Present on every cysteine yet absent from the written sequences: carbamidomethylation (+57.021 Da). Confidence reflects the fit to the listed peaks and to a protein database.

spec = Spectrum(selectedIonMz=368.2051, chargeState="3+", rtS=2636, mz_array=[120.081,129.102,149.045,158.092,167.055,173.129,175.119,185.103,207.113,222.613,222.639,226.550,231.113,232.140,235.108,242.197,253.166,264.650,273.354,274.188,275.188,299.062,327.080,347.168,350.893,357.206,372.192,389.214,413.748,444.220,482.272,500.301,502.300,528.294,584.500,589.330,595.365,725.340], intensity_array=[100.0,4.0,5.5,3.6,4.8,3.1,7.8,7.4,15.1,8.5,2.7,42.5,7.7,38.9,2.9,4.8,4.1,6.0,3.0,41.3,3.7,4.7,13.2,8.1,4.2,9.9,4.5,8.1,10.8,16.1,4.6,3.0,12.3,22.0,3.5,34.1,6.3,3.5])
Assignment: EFIRIPDGR
Confidence in the match: 0.99
Modified residues: none | Molecular formula: C49H79N15O14 | Calculated monoisotopic mass: 1101.5931 Da | Precursor mass error: +0.3 ppm | Share of listed intensity explained: 50% | Cleavages seen: 6 of 8 | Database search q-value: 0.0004 | Protein: glutamate--tRNA ligase (DAEQUDRAFT_778628, A0A165RZP8) | Location: 677-685 | Neutral mass: 1101.593 Da
Labelled peaks:
  175.119 y1
  232.140 y2
  347.168 y3
  444.220 y4
  222.613 y4^2
  357.206 y6^2
  413.748 y7^2
  158.092 y1-NH3
  372.192 b3-H2O
  528.294 b4-H2O
  264.650 b4-H2O^2
  482.272 internal-RIPD
  120.081 imm. F

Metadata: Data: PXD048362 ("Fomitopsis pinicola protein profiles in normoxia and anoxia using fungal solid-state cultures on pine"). The origin of the sample is Fomitopsis pinicola. Enzyme: trypsin. Instrument used: Orbitrap Exploris 480.